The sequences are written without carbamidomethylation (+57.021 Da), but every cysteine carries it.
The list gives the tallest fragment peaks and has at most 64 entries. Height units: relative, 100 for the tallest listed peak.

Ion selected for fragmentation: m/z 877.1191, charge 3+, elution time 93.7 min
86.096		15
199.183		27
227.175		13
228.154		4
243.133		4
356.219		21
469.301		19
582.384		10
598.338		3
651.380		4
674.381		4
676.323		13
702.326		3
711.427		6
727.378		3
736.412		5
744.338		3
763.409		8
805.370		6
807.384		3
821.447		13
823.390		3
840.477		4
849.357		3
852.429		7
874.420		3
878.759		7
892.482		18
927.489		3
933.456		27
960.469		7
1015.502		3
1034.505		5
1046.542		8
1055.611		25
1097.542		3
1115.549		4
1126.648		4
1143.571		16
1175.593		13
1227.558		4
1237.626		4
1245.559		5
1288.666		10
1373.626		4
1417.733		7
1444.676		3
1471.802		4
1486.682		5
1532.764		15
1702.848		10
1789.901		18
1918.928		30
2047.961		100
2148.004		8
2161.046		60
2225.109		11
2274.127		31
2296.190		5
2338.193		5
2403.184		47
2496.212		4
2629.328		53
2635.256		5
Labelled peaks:
imm. L/I: 86.096
a2: 199.183
b2: 227.175
int. IE: 243.133
b3: 356.219
b4: 469.301
b5: 582.384
y6: 676.323
b6: 711.427
y7: 805.370
b7: 840.477
b8: 927.489
y8: 933.456
y9: 1046.542
y10: 1175.593
y11: 1288.666
y12: 1417.733
y13: 1532.764
y15: 1702.848
y16: 1789.901
y17: 1918.928
y18: 2047.961
y19: 2161.046
y20: 2274.127
b21-H2O: 2338.193
y21: 2403.184
prec: 2629.328
Assignment: LIELLEESGIDELEIKEGEESVR
Assignment confidence: 99%
Chemical formula: C113H189N27O44; Matched intensity: 72%; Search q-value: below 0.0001

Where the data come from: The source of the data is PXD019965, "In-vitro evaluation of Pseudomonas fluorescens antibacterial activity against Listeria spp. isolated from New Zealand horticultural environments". Sample: Pseudomonas fluorescens. Experimental condition: material: cells; medium: BHI broth; time: 24 h growth; extract: whole-cell lysate, tryptic digest. The enzyme used for digestion was trypsin. Instrument: TripleTOF 6600.